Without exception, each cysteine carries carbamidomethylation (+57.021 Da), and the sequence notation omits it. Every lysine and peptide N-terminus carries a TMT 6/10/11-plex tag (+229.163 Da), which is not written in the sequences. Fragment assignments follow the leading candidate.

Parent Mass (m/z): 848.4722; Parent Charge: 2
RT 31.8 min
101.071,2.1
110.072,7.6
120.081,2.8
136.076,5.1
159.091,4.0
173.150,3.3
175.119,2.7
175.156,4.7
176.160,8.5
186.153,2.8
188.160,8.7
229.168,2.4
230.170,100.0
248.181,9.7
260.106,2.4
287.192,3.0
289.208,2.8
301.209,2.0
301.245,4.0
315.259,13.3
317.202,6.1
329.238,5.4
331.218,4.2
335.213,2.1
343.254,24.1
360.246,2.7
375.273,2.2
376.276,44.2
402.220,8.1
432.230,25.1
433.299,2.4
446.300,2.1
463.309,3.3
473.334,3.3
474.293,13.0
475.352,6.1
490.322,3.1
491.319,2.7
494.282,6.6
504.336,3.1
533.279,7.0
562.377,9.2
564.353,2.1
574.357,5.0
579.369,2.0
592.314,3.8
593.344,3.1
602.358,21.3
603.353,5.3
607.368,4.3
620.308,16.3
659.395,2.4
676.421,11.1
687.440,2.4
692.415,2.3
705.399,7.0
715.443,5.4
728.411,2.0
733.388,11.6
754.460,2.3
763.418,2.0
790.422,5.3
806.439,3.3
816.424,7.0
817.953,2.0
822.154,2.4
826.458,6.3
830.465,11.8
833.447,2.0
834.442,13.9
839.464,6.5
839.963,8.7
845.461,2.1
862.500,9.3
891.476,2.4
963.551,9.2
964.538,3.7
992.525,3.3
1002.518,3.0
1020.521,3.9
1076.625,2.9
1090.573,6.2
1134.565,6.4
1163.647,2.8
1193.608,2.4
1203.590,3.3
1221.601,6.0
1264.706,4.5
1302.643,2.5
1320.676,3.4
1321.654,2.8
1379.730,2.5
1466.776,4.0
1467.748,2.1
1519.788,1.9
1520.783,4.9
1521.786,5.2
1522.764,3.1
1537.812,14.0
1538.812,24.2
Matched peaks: imm(W) = 159.091, tag ion = 230.170, a1 = 289.208, b1 = 317.202, y1 = 376.276, b2 = 432.230, y2 = 475.352, b3 = 533.279, y3 = 562.377, a4 = 592.314, b4 = 620.308, y4-NH3 = 659.395, y4 = 676.421, a5 = 705.399, b5 = 733.388, b6-H2O = 816.424, b6 = 834.442, precursor-H2O++ = 839.464, precursor-NH3++ = 839.963, y5-NH3 = 845.461, y5 = 862.500, y6 = 963.551, a7 = 992.525, b7-H2O = 1002.518, b7 = 1020.521, y7 = 1076.625, b8 = 1134.565, y8 = 1163.647, a9 = 1193.608, b9-H2O = 1203.590, b9 = 1221.601, y9 = 1264.706, b10-H2O = 1302.643, b10 = 1320.676, y10 = 1379.730
Interpretation: SDTSLTWNSVK
Confidence in the match: high
PTMs: only the fixed ones
Formula: C69[13C]8H124N16[15N]2O24
Theoretical neutral mass: 1694.9245 Da
Error: +3.2 ppm
Intensity explained: 51%
Bonds covered: 10 of 10
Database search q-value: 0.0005
Organism: Homo sapiens
Neutral mass: 1694.930 Da
Order not fixed by the main ion series: none

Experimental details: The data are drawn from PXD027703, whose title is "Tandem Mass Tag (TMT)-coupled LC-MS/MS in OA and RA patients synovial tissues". Organism: Homo sapiens. Sample details: run type: fraction series; material: synovial tissue; mixed groups: rheumatoid arthritis pools and osteoarthritis pools; extract: high pH reversed-phase peptide fraction. The protease here was trypsin. The mass spectrometer used was Q Exactive, with HCD as the fragmentation method.